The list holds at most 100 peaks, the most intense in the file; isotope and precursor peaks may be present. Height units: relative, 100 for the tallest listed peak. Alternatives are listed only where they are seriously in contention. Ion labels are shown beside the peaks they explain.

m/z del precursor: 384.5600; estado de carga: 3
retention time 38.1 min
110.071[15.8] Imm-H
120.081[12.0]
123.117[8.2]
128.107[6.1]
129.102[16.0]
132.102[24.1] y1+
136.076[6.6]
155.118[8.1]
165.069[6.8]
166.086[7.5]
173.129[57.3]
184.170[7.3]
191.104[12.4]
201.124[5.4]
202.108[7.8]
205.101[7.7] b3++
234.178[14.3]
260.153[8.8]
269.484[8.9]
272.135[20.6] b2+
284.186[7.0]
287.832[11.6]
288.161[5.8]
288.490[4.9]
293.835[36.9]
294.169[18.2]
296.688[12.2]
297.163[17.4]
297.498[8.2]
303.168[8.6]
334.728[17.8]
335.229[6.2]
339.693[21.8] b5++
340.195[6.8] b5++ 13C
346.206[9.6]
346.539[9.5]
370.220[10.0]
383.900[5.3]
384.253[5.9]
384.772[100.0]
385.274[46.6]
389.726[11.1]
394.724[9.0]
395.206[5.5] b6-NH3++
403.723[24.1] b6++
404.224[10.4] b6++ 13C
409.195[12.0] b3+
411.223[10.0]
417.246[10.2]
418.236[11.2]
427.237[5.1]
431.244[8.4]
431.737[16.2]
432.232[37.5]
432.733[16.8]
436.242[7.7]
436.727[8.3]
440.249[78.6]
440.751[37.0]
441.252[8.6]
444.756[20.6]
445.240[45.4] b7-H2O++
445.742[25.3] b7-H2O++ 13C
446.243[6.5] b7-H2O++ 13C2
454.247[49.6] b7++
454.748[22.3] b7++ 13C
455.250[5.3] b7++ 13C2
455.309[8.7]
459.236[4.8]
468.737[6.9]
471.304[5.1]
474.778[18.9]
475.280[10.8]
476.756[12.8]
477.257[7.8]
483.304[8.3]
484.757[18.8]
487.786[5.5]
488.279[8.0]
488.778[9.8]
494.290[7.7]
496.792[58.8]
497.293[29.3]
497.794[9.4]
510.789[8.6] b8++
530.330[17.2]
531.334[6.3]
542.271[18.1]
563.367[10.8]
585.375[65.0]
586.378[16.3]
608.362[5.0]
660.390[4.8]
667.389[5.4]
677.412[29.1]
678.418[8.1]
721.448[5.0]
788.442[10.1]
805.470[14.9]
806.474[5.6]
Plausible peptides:
1. RDHLRQTLL (confidence 0.99)
Molecular formula: C49H86N18O14
Theoretical neutral mass: 1150.6571 Da
Precursor error: +0.9 ppm
Intensity explained: 20%
Cleavages seen: 6 of 8
Protein match: Cullin-3 (CUL3, Q13618)
Neutral mass: 1150.658 Da
Residues the ladder does not order: R1-D2, L4-R5

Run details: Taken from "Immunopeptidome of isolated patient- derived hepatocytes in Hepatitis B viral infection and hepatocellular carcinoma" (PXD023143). The origin of the sample is Homo sapiens. The sample: extract: HLA-I bound peptides (immunoprecipitation). Digestion: none; peptides measured without protease treatment. Mass spectrometer: Orbitrap Fusion Lumos. Fragmentation method: HCD.